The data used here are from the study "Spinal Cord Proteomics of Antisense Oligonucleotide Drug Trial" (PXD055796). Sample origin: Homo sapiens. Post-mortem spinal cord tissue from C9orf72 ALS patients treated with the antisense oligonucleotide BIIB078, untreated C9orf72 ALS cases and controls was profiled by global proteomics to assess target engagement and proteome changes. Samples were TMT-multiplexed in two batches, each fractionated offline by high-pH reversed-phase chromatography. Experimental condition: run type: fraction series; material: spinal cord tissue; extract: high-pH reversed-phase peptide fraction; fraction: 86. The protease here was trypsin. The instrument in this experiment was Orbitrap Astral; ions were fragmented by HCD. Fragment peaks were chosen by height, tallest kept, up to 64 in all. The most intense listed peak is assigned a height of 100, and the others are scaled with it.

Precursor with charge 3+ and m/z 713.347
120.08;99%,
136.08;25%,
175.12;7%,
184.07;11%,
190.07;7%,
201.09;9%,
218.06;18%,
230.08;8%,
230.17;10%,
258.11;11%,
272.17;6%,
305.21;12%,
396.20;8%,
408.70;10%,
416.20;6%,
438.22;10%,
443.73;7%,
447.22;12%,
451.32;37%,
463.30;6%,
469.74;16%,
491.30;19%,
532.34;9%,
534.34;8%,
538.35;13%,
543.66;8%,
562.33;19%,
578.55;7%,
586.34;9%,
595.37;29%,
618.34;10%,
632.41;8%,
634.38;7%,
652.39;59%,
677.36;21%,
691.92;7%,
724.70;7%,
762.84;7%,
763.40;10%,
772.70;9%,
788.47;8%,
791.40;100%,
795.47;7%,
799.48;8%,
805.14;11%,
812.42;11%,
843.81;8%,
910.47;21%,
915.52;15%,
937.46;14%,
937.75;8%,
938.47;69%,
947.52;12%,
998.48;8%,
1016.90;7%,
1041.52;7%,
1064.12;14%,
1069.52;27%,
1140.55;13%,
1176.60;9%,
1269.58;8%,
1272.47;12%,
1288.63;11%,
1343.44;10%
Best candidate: [TMTpro]-WADNFMAEGC[Carbamidomethyl]GGSK[TMTpro]
Posterior probability: 0.99
Modifications: a TMTpro tag on the N-terminus, carbamidomethylation on C10 and a TMTpro tag on K14
Calculated mass: 2137.0218 Da
Share of listed intensity explained: 63%
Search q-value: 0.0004
From protein: Solute carrier family 35 member F6 (SLC35F6, Q8N357)
Protein positions: 27-40
Order not fixed by the main ion series: none
Peaks accounted for: 120.08 = immonium F; 201.09 = int AE; 218.06 = int GC[Carbamidomethyl]; 230.08 = int DN; 258.11 = int AEG; 305.21 = intact tag; 451.32 = y(1); 463.30 = a(1); 491.30 = b(1); 534.34 = a(2); 538.35 = y(2); 562.33 = b(2); 595.37 = y(3); 634.38 = y(4)-H2O; 652.39 = y(4); 677.36 = b(3); 763.40 = a(4); 791.40 = b(4); 812.42 = y(5); 910.47 = a(5); 938.47 = b(5); 998.48 = y(7); 1069.52 = b(6); 1140.55 = b(7); 1269.58 = b(8)